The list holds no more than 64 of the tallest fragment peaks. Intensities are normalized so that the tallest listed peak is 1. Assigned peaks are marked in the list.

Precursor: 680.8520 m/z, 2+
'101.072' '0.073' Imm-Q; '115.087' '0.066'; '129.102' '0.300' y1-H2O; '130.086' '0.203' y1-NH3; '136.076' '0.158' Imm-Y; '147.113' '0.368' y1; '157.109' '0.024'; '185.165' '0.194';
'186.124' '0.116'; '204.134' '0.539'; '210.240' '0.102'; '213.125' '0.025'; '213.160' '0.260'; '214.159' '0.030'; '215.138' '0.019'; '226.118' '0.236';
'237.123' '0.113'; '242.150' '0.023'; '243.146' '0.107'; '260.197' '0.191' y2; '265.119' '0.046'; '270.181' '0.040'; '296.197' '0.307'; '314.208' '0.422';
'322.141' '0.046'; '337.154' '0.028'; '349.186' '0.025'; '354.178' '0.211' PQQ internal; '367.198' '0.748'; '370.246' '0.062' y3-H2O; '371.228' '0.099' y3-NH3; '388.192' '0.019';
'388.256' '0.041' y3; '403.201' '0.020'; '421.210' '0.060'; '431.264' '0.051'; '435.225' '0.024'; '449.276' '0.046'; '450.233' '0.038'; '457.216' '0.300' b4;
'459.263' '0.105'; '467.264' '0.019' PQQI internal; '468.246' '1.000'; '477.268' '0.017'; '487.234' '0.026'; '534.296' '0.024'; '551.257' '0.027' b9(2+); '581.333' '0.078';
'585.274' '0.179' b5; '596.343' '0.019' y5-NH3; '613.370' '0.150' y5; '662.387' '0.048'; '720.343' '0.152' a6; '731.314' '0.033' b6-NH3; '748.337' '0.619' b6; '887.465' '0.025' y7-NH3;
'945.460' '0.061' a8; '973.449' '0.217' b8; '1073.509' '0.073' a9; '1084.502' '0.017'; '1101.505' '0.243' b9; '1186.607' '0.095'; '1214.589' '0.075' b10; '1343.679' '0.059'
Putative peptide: RNADQYPQQIK
Confidence: 0.99
Elemental formula: C58H93N19O19
Intensity explained: 43%
Cleavages seen: 6 of 10
Measured neutral mass: 1359.689 Da
Residues whose order the peaks leave open: R1-D4, P7-Q8

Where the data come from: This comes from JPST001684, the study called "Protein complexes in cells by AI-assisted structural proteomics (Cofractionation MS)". Organism of origin: Bacillus subtilis subsp. subtilis str. 168. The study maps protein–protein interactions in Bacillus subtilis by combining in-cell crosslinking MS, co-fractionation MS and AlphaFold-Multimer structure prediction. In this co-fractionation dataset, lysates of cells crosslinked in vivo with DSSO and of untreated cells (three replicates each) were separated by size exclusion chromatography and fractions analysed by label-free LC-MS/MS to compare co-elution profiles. Proteins were subjected to digestion with trypsin. Analysis was carried out on Q Exactive.